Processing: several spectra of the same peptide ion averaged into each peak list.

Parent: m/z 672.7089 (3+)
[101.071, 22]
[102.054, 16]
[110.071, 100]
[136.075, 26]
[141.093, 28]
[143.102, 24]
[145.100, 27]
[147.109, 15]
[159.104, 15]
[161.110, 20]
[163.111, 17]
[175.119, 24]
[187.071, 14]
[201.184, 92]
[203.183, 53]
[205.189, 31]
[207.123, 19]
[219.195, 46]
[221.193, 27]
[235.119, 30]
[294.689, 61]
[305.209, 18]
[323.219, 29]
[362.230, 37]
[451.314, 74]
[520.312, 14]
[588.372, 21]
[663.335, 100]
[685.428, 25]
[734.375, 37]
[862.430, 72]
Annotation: 451.314 y1 +K[iTRAQ8plex] | 588.372 y2 +H | 294.689 y2^2 | 685.428 y3 +P | 362.230 b1 +[iTRAQ8plex]-G | 663.335 b3 +WD | 734.375 b4 +A | 862.430 b5 +Q | 520.312 a2 | 187.071 int(DA) | 207.123 int(PH-28) | 235.119 int(PH) | 101.071 imm(Q) | 102.054 imm(E) | 110.071 imm(H) | 305.209 cleaved tag
Assignment: [iTRAQ8plex]-GWDAQVLGEAPHK[iTRAQ8plex]
Match confidence: firm, 99%
Molecular formula: C77[13C]14H142N24[15N]2O25 | Monoisotopic mass: 2015.1050 Da | Bonds covered: 7 of 12

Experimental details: Organism: Arabidopsis thaliana. Dissociation method: HCD.